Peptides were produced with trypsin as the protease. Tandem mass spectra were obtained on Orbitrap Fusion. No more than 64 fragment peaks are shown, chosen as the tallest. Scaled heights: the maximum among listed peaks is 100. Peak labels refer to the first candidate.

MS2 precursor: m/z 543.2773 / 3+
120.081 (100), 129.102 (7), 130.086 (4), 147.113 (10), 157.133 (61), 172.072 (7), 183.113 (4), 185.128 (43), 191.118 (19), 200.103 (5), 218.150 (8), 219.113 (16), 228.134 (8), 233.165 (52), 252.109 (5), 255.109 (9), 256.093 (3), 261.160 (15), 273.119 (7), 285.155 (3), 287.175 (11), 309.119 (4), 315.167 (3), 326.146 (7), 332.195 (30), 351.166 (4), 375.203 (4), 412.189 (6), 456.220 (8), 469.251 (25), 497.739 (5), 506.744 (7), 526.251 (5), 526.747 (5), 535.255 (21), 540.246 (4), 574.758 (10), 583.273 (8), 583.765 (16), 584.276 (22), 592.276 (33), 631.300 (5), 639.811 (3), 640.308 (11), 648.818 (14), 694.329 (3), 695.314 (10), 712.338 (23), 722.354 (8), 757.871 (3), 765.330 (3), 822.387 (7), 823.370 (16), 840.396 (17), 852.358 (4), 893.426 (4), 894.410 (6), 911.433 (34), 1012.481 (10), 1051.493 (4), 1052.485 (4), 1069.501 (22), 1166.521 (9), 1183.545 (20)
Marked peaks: {"y1 +K": 147.113, "y2 +A": 218.150, "y4 +HN": 469.251, "y5 +D": 584.276, "y6 +Q": 712.338, "y7 +Q": 840.396, "y8 +A": 911.433, "y8^2": 456.220, "y9 +T": 1012.481, "y9^2": 506.744, "y10 +G": 1069.501, "y10^2": 535.255, "y11 +N": 1183.545, "y11^2": 592.276, "y13^2 +FL": 722.354, "y14^2 +A": 757.871, "b2 +LA": 185.128, "b3 +F": 332.195, "b12^2": 648.818, "y1-18": 129.102, "y1-17": 130.086, "y3-17": 315.167, "y6-18": 694.329, "y6-17": 695.314, "y7-18": 822.387, "y7-17": 823.370, "y7-17^2": 412.189, "y8-18": 893.426, "y8-17": 894.410, "y9-18^2": 497.739, "y10-18": 1051.493, "y10-18^2": 526.251, "y10-17^2": 526.747, "y11-17": 1166.521, "y11-18^2": 583.273, "y11-17^2": 583.765, "b12-18^2": 639.811, "b12-17^2": 640.308, "a2": 157.133, "internal-NG": 172.072, "internal-AF-28": 191.118, "internal-AQ": 200.103, "internal-AF": 219.113, "internal-LN": 228.134, "internal-FL-28": 233.165, "internal-HN": 252.109, "internal-NGT-18": 255.109, "internal-FL": 261.160, "internal-NGT": 273.119, "internal-LNG": 285.155, "internal-FLN": 375.203, "immonium F": 120.081}
ID: LAFLNGTAQQDHNAK, 0.99
Modified residues: none | Theoretical neutral mass: 1626.8114 Da | Share of listed intensity explained: 93% | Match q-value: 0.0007 | Neutral mass: 1626.810 Da